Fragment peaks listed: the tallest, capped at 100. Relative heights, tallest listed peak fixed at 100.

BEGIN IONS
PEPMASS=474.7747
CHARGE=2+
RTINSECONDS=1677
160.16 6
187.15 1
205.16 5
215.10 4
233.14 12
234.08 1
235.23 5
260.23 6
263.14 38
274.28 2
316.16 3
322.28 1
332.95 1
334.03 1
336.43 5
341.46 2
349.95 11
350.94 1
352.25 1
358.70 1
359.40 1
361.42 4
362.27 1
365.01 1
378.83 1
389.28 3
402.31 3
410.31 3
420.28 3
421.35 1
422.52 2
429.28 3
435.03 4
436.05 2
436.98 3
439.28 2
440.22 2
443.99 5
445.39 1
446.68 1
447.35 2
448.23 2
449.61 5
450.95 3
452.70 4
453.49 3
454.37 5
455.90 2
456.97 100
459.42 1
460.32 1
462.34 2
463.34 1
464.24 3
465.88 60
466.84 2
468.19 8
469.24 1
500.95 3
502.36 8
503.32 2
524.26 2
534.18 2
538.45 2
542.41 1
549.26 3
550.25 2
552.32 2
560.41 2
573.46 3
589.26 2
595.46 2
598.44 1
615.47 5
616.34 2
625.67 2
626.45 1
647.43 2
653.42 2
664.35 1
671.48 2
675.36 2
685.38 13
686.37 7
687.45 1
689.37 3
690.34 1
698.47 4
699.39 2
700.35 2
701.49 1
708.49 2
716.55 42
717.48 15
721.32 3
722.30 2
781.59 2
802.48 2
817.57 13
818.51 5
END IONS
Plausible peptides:
#1 MTTLLEIK, probability 99%
PTMs: none | Error: -1.4 ppm | Explained intensity: 39% | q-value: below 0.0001 | Precursor neutral mass: 947.535 Da | Residues the ladder does not order: none
Explained peaks:
m/z 205.16: a2
m/z 215.10: b2-H2O
m/z 233.14: b2
m/z 260.23: y2
m/z 316.16: b3-H2O
m/z 349.95: y6-H2O^2+
m/z 389.28: y3
m/z 429.28: b4-H2O
m/z 465.88: p-H2O^2+
m/z 502.36: y4
m/z 503.32: y4 isotope
m/z 615.47: y5
m/z 616.34: y5 isotope
m/z 689.37: b6
m/z 690.34: b6 isotope
m/z 698.47: y6-H2O
m/z 716.55: y6
m/z 717.48: y6 isotope
m/z 802.48: b7
m/z 817.57: y7
m/z 818.51: y7 isotope

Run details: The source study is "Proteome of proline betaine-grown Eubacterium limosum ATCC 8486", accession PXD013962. Material from Eubacterium limosum was analysed. Conditions of this sample: strain: ATCC 8486; material: cells; medium: defined medium with 50 mM proline betaine; treatment: growth substrate proline betaine. Digested with trypsin. Data acquired on Orbitrap Fusion. Fragment m/z values are accurate only to about 0.5.